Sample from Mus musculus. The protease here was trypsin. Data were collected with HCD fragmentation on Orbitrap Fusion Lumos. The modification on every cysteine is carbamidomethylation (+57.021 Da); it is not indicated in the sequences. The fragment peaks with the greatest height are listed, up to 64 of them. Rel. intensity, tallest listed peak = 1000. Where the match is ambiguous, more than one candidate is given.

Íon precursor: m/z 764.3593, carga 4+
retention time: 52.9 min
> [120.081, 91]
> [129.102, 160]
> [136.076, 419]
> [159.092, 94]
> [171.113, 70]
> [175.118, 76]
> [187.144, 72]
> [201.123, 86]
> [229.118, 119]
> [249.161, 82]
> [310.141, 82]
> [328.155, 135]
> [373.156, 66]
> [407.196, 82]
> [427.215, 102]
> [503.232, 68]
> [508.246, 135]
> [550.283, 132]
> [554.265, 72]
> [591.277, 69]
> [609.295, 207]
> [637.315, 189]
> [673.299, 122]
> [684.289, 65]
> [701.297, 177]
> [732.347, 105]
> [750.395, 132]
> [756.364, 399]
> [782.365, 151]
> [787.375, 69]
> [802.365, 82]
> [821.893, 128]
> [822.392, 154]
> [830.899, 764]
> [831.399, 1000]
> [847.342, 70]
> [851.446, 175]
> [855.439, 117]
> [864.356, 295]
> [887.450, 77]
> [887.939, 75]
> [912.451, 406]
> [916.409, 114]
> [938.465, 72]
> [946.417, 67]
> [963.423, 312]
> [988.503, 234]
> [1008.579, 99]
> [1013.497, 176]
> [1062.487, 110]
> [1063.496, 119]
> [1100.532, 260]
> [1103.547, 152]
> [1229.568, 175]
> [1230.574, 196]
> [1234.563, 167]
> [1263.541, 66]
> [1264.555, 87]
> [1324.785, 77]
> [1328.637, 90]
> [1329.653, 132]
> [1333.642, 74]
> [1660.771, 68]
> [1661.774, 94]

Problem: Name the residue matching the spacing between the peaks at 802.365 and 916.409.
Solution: The step is 114.044; asparagine (N) has residue mass 114.043 and matches it.

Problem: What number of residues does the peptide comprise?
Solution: 26 residues in total.

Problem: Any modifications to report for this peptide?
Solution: Nope.

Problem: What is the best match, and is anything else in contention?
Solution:
* MKENPMANYTTIPTEVMDHTISPFMR 99%

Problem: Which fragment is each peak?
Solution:
175.118  y1
550.283  y4
637.315  y5
750.395  y6
851.446  y7
988.503  y8
1103.547  y9
1234.563  y10
1333.642  y11
782.365  y13++
1660.771  y14
830.899  y14++
554.265  y14+++
887.450  y15++
503.232  b4
802.365  b7
916.409  b8
821.893  y14-H2O++
822.392  y14-NH3++
1263.541  b11-H2O
1264.555  b11-NH3
120.081  imm(F)
136.076  imm(Y)
831.399  y14++ M+1
1661.774  y14 M+1

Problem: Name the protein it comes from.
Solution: Sulfotransferase (Sult1a1, E9QNL5), residues 235 to 260.

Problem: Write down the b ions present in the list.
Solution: b4, b7 and b8.

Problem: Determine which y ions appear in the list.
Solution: y1, y4, y5, y6, y7, y8, y9, y10, y11, y13, y14 and y15.

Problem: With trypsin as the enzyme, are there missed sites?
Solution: Cleavage was missed after K2, for a total of 1.